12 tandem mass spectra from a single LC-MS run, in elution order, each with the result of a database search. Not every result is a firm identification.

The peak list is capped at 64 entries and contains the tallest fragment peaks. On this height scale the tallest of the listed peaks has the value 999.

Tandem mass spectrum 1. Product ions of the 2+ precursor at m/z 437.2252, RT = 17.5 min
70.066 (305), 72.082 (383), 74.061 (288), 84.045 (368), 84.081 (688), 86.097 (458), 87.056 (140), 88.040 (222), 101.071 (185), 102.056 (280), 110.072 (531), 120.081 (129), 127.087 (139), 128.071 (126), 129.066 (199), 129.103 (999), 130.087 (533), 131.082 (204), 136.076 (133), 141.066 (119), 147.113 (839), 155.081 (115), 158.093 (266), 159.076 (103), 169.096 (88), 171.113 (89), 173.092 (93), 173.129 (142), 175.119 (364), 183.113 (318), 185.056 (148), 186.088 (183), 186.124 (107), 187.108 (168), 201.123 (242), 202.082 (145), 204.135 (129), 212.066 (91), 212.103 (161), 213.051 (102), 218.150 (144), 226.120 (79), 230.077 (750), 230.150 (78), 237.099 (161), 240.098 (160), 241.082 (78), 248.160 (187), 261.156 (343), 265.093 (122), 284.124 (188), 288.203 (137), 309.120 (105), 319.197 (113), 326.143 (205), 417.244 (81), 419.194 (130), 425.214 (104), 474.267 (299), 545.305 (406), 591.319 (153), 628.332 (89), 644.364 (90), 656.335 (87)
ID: DNVAGGVGGK (high)
Molecular formula: C35H60N12O14
Theoretical neutral mass: 872.4352 Da
Bond coverage: 7 of 9
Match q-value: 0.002
From protein: Uncharacterized protein (B0205.10, O61747)
Protein positions: 215-224
Protein's organism: Caenorhabditis elegans
Measured neutral mass: 872.436 Da
Stretches of unproven order: D1-N2, G6-V7
Peaks accounted for: 72.082 -> immonium V; 84.081 -> immonium K-NH3; 87.056 -> immonium N; 88.040 -> a1; 129.103 -> y1-H2O; 130.087 -> y1-NH3; 147.113 -> y1; 186.088 -> AGG internal; 186.124 -> y2-H2O; 187.108 -> y2-NH3; 202.082 -> a2; 204.135 -> y2; 212.066 -> b2-H2O; 213.051 -> b2-NH3; 230.077 -> b2; 261.156 -> y3; 417.244 -> y5; 474.267 -> y6; 545.305 -> y7

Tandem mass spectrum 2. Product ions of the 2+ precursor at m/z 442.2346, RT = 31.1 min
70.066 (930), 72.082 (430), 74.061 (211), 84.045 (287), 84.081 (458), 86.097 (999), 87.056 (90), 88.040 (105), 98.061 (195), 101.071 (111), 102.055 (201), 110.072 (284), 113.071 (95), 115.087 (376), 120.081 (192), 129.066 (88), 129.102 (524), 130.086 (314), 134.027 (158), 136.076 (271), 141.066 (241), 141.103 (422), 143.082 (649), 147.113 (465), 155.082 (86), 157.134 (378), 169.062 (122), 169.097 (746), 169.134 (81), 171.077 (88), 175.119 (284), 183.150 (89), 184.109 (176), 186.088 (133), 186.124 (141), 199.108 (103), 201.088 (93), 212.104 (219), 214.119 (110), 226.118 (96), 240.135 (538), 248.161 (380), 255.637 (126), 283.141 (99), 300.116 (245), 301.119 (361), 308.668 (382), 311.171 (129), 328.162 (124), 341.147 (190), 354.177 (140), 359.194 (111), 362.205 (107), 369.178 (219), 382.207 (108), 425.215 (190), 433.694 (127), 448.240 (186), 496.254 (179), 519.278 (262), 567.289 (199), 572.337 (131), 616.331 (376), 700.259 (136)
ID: unidentified
Measured neutral mass: 882.455 Da

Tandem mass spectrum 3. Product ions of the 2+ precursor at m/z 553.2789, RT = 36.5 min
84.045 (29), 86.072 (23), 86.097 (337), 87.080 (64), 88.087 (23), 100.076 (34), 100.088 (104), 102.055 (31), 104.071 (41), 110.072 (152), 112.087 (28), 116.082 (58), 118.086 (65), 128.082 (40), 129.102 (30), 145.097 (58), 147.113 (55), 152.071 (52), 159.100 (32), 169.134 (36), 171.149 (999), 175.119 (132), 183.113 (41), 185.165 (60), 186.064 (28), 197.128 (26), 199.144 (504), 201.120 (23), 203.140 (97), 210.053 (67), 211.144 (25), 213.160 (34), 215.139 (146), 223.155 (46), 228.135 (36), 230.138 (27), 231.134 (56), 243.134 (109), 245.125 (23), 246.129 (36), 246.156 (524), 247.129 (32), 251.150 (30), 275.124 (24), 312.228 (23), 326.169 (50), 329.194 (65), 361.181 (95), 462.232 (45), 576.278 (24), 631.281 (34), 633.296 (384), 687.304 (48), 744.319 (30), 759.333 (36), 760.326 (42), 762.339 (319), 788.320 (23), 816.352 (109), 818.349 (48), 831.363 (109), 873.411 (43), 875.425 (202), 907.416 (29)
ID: no reliable match
Measured neutral mass: 1104.543 Da

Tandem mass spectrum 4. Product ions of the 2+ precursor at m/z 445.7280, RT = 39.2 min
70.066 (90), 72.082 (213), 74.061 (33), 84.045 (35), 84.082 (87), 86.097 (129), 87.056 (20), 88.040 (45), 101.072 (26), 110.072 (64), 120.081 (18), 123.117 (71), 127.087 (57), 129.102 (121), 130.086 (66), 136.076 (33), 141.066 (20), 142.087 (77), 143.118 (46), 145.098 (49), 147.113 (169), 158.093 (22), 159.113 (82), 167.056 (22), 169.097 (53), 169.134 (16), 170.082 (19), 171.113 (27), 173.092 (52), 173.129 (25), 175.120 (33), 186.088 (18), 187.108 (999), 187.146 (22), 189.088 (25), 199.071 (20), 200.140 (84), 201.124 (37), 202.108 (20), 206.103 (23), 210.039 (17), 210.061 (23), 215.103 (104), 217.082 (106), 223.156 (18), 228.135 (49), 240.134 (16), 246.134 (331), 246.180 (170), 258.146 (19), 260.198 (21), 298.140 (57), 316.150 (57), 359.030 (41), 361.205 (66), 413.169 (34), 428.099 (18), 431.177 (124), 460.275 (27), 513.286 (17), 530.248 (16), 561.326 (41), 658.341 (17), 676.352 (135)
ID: DVDTVDVK (fairly high)
Molecular formula: C37H63N9O16
Theoretical neutral mass: 889.4393 Da
Bond coverage: 6 of 7
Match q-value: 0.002
From protein: GDT1 family protein (CELE_Y54F10AL.1, H2KZK9)
Protein positions: 29-36
Protein's organism: Caenorhabditis elegans
Measured neutral mass: 889.441 Da
Stretches of unproven order: D1-V2
Peaks accounted for: 72.082 -> immonium V; 74.061 -> immonium T; 84.082 -> immonium K-NH3; 88.040 -> a1; 129.102 -> y1-H2O; 130.086 -> y1-NH3; 147.113 -> y1; 173.129 -> TV-CO internal; 187.108 -> a2; 189.088 -> DT-CO internal; 199.071 -> DT-H2O internal; 201.124 -> TV internal; 215.103 -> b2; 217.082 -> DT internal; 246.180 -> y2; 298.140 -> VDT-H2O internal; 316.150 -> VDT internal; 361.205 -> y3; 413.169 -> b4-H2O; 431.177 -> b4; 460.275 -> y4; 530.248 -> b5; 561.326 -> y5; 658.341 -> y6-H2O; 676.352 -> y6

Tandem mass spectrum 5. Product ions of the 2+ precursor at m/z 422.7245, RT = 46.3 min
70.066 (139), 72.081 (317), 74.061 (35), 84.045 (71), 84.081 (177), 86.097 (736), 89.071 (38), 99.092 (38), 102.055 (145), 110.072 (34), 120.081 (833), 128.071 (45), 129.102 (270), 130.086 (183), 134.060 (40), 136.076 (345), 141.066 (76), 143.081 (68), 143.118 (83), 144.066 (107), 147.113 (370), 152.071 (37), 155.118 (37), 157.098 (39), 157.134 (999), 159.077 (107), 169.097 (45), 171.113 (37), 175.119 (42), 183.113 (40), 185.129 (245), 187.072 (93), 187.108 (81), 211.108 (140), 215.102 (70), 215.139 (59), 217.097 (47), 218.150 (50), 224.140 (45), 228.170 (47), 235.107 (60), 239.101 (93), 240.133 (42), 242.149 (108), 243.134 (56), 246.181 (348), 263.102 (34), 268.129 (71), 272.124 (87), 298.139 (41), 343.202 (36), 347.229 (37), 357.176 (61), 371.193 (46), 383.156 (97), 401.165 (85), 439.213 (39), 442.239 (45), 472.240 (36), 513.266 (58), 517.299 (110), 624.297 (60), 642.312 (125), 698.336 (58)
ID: unassigned
Measured neutral mass: 843.434 Da

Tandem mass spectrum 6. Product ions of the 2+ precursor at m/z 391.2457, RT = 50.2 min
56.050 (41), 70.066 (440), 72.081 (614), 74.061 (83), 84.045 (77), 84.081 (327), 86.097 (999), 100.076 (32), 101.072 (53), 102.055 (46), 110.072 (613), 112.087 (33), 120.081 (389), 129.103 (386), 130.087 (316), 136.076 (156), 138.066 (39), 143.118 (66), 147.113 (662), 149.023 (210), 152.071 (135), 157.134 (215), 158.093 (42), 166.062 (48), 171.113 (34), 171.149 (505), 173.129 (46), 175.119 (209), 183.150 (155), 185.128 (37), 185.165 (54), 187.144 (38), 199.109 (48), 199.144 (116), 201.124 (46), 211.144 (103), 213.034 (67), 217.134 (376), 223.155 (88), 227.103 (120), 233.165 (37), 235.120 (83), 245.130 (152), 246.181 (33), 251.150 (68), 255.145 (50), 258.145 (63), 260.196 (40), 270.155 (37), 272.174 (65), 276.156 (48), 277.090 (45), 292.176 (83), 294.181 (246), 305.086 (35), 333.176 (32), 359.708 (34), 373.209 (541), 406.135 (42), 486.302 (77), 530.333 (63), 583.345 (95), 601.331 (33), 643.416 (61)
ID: VVPLPEK (medium)
Measured neutral mass: 780.477 Da
Peaks accounted for: 70.066 -> immonium P; 72.081 -> immonium V; 84.045 -> immonium E-H2O; 84.081 -> immonium K-NH3; 86.097 -> immonium L/I; 102.055 -> immonium E; 129.103 -> y1-H2O; 130.087 -> y1-NH3; 147.113 -> y1; 171.149 -> a2; 183.150 -> PL-CO internal; 199.109 -> PE-CO internal; 199.144 -> b2; 211.144 -> PL internal; 227.103 -> PE internal; 258.145 -> y2-H2O; 276.156 -> y2; 292.176 -> y5 2+; 373.209 -> y3; 583.345 -> y5

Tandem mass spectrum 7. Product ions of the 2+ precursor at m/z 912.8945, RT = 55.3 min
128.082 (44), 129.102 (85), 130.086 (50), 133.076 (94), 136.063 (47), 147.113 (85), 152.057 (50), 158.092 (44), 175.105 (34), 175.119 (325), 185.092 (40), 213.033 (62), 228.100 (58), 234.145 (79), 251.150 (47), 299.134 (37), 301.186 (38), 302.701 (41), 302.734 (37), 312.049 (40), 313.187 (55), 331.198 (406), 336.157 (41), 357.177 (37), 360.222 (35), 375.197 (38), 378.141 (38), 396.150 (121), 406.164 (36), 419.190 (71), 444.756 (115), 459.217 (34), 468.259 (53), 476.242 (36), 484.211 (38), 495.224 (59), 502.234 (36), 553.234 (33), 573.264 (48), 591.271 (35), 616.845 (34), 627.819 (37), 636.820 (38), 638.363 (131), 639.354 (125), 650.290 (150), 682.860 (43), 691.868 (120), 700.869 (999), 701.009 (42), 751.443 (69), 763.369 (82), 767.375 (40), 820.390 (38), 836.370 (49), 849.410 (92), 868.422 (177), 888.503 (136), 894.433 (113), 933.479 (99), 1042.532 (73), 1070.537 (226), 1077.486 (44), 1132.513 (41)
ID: no confident match
Measured neutral mass: 1823.774 Da

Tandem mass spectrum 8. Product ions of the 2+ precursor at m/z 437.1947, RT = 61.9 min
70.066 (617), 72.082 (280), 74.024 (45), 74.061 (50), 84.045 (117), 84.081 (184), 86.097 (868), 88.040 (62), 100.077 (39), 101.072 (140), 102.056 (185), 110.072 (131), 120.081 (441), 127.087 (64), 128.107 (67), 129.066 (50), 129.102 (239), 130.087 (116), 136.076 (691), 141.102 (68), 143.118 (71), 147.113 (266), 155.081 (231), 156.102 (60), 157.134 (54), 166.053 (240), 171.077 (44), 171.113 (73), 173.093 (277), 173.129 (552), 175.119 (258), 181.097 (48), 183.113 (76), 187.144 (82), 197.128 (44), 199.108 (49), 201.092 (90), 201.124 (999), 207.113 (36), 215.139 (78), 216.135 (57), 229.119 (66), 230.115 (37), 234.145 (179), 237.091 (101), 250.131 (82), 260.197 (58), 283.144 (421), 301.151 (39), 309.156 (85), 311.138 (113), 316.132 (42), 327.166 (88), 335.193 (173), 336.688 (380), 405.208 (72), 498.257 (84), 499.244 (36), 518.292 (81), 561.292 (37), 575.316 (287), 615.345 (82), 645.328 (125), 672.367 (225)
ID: no peptide assigned
Measured neutral mass: 872.375 Da

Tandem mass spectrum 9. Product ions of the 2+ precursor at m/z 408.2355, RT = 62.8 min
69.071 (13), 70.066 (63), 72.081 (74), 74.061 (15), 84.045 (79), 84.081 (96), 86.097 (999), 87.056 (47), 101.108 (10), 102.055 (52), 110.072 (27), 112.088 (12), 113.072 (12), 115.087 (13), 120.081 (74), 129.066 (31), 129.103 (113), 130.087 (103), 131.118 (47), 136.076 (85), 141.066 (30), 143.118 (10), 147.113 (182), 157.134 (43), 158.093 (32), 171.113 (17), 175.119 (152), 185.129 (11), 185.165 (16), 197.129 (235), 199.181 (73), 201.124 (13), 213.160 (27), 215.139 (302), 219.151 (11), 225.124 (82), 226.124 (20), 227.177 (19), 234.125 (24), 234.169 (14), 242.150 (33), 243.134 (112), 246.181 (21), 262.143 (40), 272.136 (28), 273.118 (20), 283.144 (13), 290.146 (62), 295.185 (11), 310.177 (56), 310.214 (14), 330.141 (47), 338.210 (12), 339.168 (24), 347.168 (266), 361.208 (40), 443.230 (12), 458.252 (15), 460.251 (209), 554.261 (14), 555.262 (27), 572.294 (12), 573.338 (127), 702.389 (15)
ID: unknown
Measured neutral mass: 814.456 Da

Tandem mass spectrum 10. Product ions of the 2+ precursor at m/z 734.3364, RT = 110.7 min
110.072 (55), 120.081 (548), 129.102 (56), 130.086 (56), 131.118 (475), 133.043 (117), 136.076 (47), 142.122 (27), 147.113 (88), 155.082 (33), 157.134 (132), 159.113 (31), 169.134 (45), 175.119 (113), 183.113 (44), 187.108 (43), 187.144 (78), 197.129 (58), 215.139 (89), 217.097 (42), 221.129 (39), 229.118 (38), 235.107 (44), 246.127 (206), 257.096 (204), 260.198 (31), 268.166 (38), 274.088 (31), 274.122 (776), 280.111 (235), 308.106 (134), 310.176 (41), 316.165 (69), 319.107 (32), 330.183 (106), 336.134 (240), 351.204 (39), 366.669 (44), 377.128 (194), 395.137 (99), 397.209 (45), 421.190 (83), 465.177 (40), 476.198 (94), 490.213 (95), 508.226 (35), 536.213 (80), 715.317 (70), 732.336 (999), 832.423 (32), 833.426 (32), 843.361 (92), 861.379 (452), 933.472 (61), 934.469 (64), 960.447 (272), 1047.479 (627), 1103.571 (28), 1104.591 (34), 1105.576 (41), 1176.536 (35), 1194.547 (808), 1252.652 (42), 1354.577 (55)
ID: no confident match
Measured neutral mass: 1466.658 Da

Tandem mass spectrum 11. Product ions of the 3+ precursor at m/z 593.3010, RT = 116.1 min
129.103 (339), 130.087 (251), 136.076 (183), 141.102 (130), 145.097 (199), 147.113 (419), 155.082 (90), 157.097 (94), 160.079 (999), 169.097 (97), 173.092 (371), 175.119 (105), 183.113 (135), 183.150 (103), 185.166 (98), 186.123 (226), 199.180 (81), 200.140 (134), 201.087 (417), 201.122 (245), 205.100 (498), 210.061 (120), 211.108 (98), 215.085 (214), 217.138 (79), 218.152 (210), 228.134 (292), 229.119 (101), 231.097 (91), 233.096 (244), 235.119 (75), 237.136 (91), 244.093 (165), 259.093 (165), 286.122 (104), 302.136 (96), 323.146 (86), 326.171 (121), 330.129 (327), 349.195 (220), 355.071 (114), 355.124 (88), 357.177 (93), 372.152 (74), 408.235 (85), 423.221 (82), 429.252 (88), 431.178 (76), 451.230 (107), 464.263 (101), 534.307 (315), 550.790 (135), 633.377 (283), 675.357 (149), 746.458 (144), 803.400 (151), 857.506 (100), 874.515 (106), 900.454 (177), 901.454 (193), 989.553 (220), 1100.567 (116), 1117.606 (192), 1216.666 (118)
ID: no peptide assigned
Measured neutral mass: 1776.881 Da

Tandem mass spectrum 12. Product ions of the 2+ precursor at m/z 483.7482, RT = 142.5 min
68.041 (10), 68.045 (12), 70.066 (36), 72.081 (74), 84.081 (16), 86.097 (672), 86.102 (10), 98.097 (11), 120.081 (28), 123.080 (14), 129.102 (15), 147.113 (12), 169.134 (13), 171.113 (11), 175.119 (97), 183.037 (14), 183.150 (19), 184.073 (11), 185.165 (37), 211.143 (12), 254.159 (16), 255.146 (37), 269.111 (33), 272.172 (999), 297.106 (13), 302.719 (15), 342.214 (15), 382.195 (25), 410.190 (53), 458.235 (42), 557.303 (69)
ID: no confident match
Measured neutral mass: 965.482 Da

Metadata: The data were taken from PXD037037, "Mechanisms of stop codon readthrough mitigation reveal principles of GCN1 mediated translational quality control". Species in the dataset: Caenorhabditis elegans and Homo sapiens. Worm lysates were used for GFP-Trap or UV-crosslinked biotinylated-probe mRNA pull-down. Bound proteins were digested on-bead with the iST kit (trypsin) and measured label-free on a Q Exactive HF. The digest was prepared with trypsin. Run on Q Exactive HF, fragmented with HCD.